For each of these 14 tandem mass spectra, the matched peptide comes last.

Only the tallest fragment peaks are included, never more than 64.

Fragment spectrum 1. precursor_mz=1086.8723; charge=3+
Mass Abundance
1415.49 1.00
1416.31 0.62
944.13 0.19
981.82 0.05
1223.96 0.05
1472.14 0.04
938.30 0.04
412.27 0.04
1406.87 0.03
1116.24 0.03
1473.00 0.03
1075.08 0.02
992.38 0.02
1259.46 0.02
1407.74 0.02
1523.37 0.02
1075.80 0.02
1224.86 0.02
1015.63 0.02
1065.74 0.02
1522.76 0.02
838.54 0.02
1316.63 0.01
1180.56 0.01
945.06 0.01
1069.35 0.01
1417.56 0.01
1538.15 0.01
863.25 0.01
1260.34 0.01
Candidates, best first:
1) NTTIPTNASQTFSTAADNQSAVTVHVLQGER [probable]
Error: +1.2 ppm
Peak assignments: {"992.38": "y19^2+", "1116.24": "y21^2+", "1223.96": "y23^2+", "1415.49": "y27^2+", "944.13": "y27^3+", "1472.14": "y28^2+", "981.82": "y28^3+", "412.27": "b4-H2O"}

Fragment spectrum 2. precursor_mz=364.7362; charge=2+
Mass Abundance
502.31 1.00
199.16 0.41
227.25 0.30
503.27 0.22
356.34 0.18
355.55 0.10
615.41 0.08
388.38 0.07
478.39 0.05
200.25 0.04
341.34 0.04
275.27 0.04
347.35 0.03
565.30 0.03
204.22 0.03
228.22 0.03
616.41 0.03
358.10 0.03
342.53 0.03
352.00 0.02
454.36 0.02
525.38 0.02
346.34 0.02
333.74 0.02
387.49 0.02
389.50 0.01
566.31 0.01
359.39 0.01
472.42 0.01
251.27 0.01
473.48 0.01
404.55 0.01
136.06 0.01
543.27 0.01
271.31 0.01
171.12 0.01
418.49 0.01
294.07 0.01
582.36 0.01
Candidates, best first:
1) LINLAGK [confident]
Error: -1.9 ppm
Peak assignments: {"204.22": "y2", "275.27": "y3", "388.38": "y4", "502.31": "y5", "615.41": "y6", "227.25": "b2", "341.34": "b3", "454.36": "b4", "199.16": "a2", "355.55": "precursor-H2O^2+", "389.50": "y4 M+1", "503.27": "y5 M+1", "616.41": "y6 M+1"}

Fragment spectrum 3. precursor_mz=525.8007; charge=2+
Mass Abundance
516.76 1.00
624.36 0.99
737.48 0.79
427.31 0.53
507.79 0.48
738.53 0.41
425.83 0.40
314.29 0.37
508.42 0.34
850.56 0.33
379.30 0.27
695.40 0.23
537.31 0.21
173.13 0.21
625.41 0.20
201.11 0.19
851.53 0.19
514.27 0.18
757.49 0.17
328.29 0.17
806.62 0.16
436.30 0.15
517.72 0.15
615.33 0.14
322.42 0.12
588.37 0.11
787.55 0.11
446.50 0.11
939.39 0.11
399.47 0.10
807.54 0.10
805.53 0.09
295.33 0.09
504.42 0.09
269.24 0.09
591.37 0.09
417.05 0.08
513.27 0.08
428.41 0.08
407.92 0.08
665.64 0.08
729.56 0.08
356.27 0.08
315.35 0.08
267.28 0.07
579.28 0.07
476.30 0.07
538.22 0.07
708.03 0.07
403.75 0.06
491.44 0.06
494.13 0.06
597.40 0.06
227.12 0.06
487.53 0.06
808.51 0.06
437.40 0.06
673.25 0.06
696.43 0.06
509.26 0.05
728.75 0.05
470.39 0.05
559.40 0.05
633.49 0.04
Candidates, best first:
1) SLILSTNFR [confident]
Error: -0.1 ppm
Peak assignments: {"436.30": "y3", "537.31": "y4", "269.24": "y4^2+", "624.36": "y5", "737.48": "y6", "850.56": "y7", "425.83": "y7^2+", "201.11": "b2", "314.29": "b3", "427.31": "b4", "514.27": "b5", "615.33": "b6", "729.56": "b7", "597.40": "b6-H2O", "173.13": "a2", "516.76": "precursor-H2O^2+", "428.41": "b4 M+1", "437.40": "y3 M+1", "538.22": "y4 M+1", "625.41": "y5 M+1", "738.53": "y6 M+1", "851.53": "y7 M+1"}

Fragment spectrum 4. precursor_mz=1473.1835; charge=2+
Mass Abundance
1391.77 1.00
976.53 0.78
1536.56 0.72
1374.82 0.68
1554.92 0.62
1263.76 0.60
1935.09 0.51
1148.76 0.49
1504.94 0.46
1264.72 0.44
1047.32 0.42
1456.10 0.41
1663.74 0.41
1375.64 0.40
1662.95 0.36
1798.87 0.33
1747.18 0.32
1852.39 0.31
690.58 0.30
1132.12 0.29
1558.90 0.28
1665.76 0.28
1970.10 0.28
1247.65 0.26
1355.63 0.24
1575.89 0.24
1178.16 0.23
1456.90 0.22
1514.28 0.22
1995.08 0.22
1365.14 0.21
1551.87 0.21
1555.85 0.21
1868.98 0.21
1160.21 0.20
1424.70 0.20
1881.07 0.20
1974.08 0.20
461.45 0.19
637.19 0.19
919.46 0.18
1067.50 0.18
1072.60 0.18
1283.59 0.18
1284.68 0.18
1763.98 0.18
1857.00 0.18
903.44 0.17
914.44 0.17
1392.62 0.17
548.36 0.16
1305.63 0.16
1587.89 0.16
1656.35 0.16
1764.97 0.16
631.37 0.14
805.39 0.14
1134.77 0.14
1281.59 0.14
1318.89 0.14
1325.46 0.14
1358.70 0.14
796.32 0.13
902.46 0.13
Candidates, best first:
1) ISYIDTTTGDDTSAIQDTAGNDAASISNK [confident]
Error: +3.5 ppm
Peak assignments: {"461.45": "y4", "548.36": "y5", "690.58": "y7", "976.53": "y10", "1148.76": "y12", "1263.76": "y13", "1391.77": "y14", "1504.94": "y15", "1575.89": "y16", "1662.95": "y17", "1763.98": "y18", "1554.92": "b15", "1970.10": "b19", "1374.82": "y14-NH3", "1558.90": "y16-NH3", "1881.07": "b18-H2O", "1264.72": "y13 M+1", "1375.64": "y14-NH3 M+1", "1392.62": "y14 M+1", "1555.85": "b15 M+1", "1764.97": "y18 M+1"}

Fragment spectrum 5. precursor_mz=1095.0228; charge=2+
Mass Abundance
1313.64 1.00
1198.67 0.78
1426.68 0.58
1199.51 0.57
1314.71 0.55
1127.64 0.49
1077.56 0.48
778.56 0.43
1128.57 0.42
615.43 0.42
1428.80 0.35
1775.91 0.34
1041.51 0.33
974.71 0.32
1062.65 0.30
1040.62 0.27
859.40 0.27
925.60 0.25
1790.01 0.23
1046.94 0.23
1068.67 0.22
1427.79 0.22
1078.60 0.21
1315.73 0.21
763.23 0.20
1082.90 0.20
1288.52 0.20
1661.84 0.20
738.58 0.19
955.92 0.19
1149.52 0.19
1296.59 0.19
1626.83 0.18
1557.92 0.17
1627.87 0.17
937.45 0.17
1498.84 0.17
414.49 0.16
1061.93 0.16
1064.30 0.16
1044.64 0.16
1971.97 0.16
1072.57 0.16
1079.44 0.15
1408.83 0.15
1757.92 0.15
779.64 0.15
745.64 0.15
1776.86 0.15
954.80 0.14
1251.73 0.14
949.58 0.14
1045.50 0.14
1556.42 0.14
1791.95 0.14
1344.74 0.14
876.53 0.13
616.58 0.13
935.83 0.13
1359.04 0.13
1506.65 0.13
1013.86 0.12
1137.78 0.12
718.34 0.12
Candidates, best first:
1) ANTLYEAIDASDFYSNPVAK [confident]
Error: -0.6 ppm
Peak assignments: {"414.49": "y4", "615.43": "y6", "778.56": "y7", "925.60": "y8", "1040.62": "y9", "1127.64": "y10", "1198.67": "y11", "1313.64": "y12", "1426.68": "y13", "1626.83": "y15", "1790.01": "y16", "876.53": "b8", "1062.65": "b10", "1149.52": "b11", "1661.84": "b15", "1775.91": "b16", "1971.97": "b18", "1296.59": "y12-NH3", "1408.83": "y13-H2O", "859.40": "b8-NH3", "1044.64": "b10-H2O", "1757.92": "b16-H2O", "616.58": "y6 M+1", "779.64": "y7 M+1", "1128.57": "y10 M+1", "1199.51": "y11 M+1", "1314.71": "y12 M+1", "1427.79": "y13 M+1", "1627.87": "y15 M+1", "1776.86": "b16 M+1"}

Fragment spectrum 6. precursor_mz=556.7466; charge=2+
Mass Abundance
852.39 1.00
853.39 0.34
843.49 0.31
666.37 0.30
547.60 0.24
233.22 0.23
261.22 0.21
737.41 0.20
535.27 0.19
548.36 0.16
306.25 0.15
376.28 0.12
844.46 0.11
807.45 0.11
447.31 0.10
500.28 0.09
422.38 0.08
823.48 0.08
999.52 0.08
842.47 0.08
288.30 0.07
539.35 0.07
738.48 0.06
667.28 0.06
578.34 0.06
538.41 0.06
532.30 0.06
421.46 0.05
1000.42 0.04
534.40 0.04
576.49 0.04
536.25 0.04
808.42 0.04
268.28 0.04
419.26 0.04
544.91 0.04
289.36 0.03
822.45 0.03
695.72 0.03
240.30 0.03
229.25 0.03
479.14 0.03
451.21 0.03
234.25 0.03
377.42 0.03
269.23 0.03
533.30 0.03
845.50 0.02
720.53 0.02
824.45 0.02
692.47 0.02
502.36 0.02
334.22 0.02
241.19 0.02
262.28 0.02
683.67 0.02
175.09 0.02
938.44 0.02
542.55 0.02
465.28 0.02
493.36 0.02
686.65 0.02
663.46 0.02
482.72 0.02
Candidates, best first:
1) IFDAMNDMR [confident]
Error: -0.4 ppm
Peak assignments: {"306.25": "y2", "535.27": "y4", "268.28": "y4^2+", "666.37": "y5", "737.41": "y6", "852.39": "y7", "999.52": "y8", "500.28": "y8^2+", "261.22": "b2", "376.28": "b3", "447.31": "b4", "578.34": "b5", "692.47": "b6", "807.45": "b7", "938.44": "b8", "288.30": "y2-H2O", "233.22": "a2", "547.60": "precursor-H2O^2+", "377.42": "b3 M+1", "536.25": "y4 M+1", "667.28": "y5 M+1", "738.48": "y6 M+1", "808.42": "b7 M+1", "853.39": "y7 M+1", "1000.42": "y8 M+1"}

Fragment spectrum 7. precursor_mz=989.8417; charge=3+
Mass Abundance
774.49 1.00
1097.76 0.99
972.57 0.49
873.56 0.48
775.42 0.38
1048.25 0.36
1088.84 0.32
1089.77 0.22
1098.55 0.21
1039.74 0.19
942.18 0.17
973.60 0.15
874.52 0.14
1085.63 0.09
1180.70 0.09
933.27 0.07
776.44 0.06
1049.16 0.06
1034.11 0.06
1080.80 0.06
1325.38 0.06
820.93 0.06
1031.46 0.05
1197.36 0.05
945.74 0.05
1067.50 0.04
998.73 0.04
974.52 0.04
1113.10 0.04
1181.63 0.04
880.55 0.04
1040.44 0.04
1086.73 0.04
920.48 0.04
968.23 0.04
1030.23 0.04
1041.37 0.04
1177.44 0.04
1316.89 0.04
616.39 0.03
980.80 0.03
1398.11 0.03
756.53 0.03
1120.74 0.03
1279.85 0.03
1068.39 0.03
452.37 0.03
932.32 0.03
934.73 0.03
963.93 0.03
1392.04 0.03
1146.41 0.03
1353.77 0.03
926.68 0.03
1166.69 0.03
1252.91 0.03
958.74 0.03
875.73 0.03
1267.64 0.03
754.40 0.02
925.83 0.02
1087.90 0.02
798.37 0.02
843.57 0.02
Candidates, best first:
1) DNAEWKPLLIDENTNEIVVPTGTVGSR [probable]
Error: +1.6 ppm
Peak assignments: {"774.49": "y8", "873.56": "y9", "972.57": "y10", "1085.63": "y11", "616.39": "b5", "1180.70": "b10", "1048.25": "b18^2+", "1097.76": "b19^2+", "1353.77": "b25^2+", "756.53": "y8-H2O", "1088.84": "b19-H2O^2+", "942.18": "b16^2+ or y18-H2O^2+", "775.42": "y8 M+1", "874.52": "y9 M+1", "973.60": "y10 M+1", "1086.73": "y11 M+1", "1181.63": "b10 M+1"}

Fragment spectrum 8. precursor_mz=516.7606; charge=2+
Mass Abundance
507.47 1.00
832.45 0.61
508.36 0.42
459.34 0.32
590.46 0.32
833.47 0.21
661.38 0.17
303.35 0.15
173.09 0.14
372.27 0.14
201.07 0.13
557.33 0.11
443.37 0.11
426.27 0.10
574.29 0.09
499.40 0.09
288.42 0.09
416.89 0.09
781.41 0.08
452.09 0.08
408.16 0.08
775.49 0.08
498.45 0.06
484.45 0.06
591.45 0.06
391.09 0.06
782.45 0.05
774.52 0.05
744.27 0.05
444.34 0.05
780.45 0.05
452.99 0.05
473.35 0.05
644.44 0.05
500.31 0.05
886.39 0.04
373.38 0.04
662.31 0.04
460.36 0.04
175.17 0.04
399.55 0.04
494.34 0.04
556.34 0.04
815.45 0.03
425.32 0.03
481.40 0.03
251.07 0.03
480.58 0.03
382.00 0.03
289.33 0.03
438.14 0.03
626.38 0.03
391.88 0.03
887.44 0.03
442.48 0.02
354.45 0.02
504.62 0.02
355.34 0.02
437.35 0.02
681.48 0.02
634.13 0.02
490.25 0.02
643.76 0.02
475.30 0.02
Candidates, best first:
1) SLGNAMSPQK [confident]
Error: -0.3 ppm
Peak assignments: {"459.34": "y4", "590.46": "y5", "775.49": "y7", "832.45": "y8", "416.89": "y8^2+", "473.35": "y9^2+", "201.07": "b2", "443.37": "b5", "574.29": "b6", "886.39": "b9", "815.45": "y8-NH3", "425.32": "b5-H2O", "426.27": "b5-NH3", "556.34": "b6-H2O", "557.33": "b6-NH3", "173.09": "a2", "372.27": "b4 or y3", "661.38": "y6 or b7", "507.47": "precursor-H2O^2+", "460.36": "y4 M+1", "591.45": "y5 M+1", "833.47": "y8 M+1", "887.44": "b9 M+1"}

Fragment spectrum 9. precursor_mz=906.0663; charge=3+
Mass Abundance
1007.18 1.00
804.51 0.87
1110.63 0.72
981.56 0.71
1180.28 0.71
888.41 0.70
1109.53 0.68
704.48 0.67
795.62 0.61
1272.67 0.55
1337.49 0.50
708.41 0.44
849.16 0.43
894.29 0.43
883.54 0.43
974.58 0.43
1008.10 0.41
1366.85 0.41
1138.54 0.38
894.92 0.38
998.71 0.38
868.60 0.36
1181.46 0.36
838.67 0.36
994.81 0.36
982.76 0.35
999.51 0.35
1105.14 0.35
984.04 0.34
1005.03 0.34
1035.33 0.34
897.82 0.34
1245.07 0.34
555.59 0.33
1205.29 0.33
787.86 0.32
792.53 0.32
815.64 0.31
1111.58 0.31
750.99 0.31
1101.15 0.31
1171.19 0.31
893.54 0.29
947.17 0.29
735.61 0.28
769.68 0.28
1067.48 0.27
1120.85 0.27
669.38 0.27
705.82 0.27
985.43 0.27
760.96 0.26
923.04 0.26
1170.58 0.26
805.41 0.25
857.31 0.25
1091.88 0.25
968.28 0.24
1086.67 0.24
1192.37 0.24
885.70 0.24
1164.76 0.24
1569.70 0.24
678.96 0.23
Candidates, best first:
1) MNTEYNAQDIEAQVQNYWQENK [probable]
Error: -3.7 ppm
Peak assignments: {"981.56": "y7", "1109.53": "y8", "947.17": "y15^2+", "1120.85": "y18^2+", "1067.48": "b9", "804.51": "b14^2+", "868.60": "b15^2+", "1007.18": "b17^2+", "795.62": "b14-H2O^2+", "704.48": "y5 or y11^2+"}

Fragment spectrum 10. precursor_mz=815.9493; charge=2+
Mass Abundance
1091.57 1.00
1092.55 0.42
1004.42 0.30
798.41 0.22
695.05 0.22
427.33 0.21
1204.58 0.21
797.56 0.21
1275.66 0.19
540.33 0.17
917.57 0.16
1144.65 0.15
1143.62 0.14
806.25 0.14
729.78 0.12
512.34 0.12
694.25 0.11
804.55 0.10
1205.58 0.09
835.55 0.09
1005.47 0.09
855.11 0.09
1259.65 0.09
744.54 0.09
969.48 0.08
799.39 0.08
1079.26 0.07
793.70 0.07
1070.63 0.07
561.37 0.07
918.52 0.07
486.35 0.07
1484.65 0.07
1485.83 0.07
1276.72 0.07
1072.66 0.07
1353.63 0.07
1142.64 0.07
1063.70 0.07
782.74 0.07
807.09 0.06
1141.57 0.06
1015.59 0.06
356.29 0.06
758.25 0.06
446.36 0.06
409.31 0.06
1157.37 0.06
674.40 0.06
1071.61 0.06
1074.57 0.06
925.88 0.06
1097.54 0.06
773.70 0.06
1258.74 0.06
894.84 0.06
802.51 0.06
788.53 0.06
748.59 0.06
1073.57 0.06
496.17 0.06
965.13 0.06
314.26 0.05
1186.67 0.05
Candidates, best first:
1) LEIAISSDQIDSVIK [confident]
Error: +0.9 ppm
Peak assignments: {"446.36": "y4", "561.37": "y5", "674.40": "y6", "802.51": "y7", "917.57": "y8", "1004.42": "y9", "1091.57": "y10", "1204.58": "y11", "1275.66": "y12", "695.05": "y13^2+", "356.29": "b3", "427.33": "b4", "540.33": "b5", "1070.63": "b10", "1484.65": "b14", "1074.57": "y10-NH3", "1186.67": "y11-H2O", "1258.74": "y12-NH3", "409.31": "b4-H2O", "1353.63": "b13-H2O", "512.34": "a5", "918.52": "y8 M+1", "1005.47": "y9 M+1", "1071.61": "b10 M+1", "1092.55": "y10 M+1", "1205.58": "y11 M+1", "1276.72": "y12 M+1", "1485.83": "b14 M+1"}

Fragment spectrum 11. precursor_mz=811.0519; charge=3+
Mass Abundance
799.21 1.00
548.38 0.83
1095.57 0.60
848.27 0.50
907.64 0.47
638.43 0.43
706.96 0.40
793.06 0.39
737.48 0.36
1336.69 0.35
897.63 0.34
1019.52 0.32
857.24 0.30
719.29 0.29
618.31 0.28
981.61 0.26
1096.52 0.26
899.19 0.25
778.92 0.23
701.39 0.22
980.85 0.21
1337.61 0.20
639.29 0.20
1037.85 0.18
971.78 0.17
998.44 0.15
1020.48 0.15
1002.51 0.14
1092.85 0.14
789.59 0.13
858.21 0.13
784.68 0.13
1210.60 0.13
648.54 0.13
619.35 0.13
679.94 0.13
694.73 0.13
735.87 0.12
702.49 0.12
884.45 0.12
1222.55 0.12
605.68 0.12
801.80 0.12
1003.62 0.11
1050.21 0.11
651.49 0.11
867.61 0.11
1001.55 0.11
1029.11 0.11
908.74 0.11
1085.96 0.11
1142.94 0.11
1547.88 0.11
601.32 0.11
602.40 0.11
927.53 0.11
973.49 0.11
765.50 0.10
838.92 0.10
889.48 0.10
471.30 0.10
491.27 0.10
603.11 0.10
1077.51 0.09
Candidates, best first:
1) GDGQLFTGSGVTTDPNFVFNETK [confident]
Error: -0.0 ppm
Peak assignments: {"491.27": "y4", "638.43": "y5", "737.48": "y6", "884.45": "y7", "998.44": "y8", "1095.57": "y9", "548.38": "y9^2+", "1210.60": "y10", "706.96": "y12^2+", "857.24": "y16^2+", "907.64": "y17^2+", "1037.85": "y19^2+", "471.30": "b5", "618.31": "b6", "719.29": "b7", "1019.52": "b11", "1336.69": "b14", "1547.88": "b16", "848.27": "b17^2+", "897.63": "b18^2+", "1142.94": "b22^2+", "1077.51": "y9-H2O", "601.32": "b6-NH3", "701.39": "b7-H2O", "1001.55": "b11-H2O", "602.40": "b13-H2O^2+", "765.50": "b16-H2O^2+", "838.92": "b17-H2O^2+", "1092.85": "b21^2+ or y20-H2O^2+", "619.35": "b6 M+1", "639.29": "y5 M+1", "702.49": "b7-H2O M+1", "1020.48": "b11 M+1", "1096.52": "y9 M+1", "1337.61": "b14 M+1"}

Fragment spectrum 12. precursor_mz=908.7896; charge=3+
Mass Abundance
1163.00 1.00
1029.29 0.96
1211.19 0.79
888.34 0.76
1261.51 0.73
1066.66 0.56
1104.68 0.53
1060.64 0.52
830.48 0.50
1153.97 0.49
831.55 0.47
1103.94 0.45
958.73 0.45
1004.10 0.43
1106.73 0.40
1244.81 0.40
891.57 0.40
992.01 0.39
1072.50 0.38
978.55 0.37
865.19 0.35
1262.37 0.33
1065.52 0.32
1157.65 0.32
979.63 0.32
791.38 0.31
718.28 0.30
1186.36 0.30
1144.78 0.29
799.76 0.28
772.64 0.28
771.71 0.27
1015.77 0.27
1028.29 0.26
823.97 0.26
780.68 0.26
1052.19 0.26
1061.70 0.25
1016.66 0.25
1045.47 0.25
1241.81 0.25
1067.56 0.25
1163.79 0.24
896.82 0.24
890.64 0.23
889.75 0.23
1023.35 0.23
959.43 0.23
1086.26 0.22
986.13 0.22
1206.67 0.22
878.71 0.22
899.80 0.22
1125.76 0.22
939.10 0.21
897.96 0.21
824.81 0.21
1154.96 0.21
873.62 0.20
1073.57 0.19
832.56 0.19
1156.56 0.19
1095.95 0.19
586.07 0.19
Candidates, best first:
1) GFDVVSGGTDDHLFLVSFIDQGLTGK [probable]
Error: +1.0 ppm
Peak assignments: {"718.28": "y7", "978.55": "y9", "1065.52": "y10", "1060.64": "y20^2+", "1103.94": "y21^2+", "830.48": "b16^2+", "1125.76": "b21^2+", "1261.51": "b24^2+", "1153.97": "b22^2+ or y22^2+"}

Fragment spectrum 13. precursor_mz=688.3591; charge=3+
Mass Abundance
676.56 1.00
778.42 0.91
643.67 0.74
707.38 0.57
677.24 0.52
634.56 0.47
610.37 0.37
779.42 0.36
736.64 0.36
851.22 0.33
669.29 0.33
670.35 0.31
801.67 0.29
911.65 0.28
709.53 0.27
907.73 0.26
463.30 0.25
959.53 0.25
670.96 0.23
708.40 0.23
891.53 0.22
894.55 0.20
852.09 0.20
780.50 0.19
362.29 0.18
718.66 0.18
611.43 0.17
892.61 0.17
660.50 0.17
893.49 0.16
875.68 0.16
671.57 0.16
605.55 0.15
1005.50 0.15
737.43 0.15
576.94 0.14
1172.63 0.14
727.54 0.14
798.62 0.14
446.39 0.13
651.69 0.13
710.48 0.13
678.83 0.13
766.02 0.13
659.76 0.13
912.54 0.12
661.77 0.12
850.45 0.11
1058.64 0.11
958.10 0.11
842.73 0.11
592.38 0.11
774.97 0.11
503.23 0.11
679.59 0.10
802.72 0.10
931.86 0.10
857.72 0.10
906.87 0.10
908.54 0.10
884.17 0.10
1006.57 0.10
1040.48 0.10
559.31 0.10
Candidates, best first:
1) EALSNLVALFNLADETTNK [confident]
Error: -1.3 ppm
Peak assignments: {"362.29": "y3", "463.30": "y4", "592.38": "y5", "707.38": "y6", "778.42": "y7", "891.53": "y8", "1005.50": "y9", "503.23": "y9^2+", "576.94": "y10^2+", "669.29": "y12^2+", "718.66": "y13^2+", "774.97": "y14^2+", "875.68": "y16^2+", "911.65": "b9", "1058.64": "b10", "1172.63": "b11", "643.67": "b12^2+", "736.64": "b14^2+", "851.22": "b16^2+", "610.37": "b6-H2O", "634.56": "b12-H2O^2+", "709.53": "b7-H2O or y13-H2O^2+", "727.54": "b7 or b14-H2O^2+", "611.43": "b6-H2O M+1", "708.40": "y6 M+1", "779.42": "y7 M+1", "912.54": "b9 M+1", "1006.57": "y9 M+1"}

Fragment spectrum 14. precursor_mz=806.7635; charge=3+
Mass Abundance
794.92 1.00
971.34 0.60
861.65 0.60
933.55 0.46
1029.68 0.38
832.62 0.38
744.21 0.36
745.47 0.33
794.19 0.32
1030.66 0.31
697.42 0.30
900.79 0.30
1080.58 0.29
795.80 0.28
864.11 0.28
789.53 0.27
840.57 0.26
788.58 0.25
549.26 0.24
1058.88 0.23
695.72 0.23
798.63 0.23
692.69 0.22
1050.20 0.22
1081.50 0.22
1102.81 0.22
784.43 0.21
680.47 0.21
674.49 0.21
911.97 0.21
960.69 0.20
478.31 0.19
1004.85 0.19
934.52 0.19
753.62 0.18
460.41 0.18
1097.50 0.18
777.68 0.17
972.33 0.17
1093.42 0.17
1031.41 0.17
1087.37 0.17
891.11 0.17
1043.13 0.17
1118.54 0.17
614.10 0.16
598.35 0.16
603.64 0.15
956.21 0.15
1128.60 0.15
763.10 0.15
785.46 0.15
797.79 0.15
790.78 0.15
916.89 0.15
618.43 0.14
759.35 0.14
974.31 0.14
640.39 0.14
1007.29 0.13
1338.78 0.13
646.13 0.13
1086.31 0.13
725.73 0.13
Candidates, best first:
1) NTSPVVVDTTNPLFTSATIVDVK [confident]
Error: -0.1 ppm
Peak assignments: {"460.41": "y4", "674.49": "y6", "745.47": "y7", "832.62": "y8", "933.55": "y9", "1080.58": "y10", "646.13": "y12^2+", "753.62": "y14^2+", "861.65": "y16^2+", "960.69": "y18^2+", "1058.88": "y20^2+", "598.35": "b6", "697.42": "b7", "1128.60": "b11", "1338.78": "b13", "794.19": "b15^2+", "1029.68": "b20^2+", "1087.37": "b21^2+", "794.92": "y15-H2O^2+", "864.11": "b17-H2O^2+", "971.34": "b19-H2O^2+", "784.43": "a8", "934.52": "y9 M+1", "1081.50": "y10 M+1"}

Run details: Species listed for the study: Bathymodiolus thermophilus and Bathymodiolus azoricus. The sample: material: gill tissue. Peptides were generated by digestion with trypsin. Fragment m/z values are accurate only to about 0.5.